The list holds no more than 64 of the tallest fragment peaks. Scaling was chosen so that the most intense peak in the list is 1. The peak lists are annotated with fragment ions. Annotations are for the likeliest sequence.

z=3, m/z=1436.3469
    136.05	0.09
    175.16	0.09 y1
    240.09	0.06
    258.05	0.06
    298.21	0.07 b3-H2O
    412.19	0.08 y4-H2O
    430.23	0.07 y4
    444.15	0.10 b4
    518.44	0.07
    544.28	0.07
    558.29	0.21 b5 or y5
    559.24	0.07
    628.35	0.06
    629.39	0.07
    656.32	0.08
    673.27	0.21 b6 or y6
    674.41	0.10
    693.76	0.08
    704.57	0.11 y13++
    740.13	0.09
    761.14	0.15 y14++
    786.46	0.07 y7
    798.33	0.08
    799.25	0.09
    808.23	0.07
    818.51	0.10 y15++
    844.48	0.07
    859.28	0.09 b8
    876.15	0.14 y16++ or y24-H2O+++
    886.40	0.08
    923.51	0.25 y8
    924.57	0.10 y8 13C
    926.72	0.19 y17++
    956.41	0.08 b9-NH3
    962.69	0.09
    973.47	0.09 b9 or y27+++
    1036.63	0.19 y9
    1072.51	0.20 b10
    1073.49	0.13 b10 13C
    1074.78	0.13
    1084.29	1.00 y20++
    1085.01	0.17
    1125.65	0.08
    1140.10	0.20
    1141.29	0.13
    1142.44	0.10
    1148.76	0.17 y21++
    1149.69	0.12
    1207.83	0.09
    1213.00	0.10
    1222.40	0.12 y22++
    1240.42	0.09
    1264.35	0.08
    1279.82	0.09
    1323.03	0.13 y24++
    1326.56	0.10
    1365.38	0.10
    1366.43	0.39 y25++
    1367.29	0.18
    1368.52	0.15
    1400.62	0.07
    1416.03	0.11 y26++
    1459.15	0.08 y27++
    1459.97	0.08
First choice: VSEQNDADNVSVMSVSSNFEPFATDDLGNTVIHLDQALAR with an M+1 precursor
Assignment confidence: 0.80
Other possibilities: VSEQNDADNVSVMSVSSN[+0.9840]FEPFATDDLGNTVIHLDQALAR (0.05)
Organism: Mus musculus; Precursor neutral mass: 4306.019 Da (M+1 peak)

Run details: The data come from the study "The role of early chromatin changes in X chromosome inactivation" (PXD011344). Origin (species): Mus musculus. The sample: strain: TX1072 female embryonic stem cell line or derived clone; material: embryonic stem cell nuclear extract; extract: anti-FLAG immunoprecipitation, on-bead digest. Enzyme used for proteolysis: trypsin. How were the spectra acquired? On Orbitrap Fusion, using HCD. Fragment tolerance: 0.5 m/z.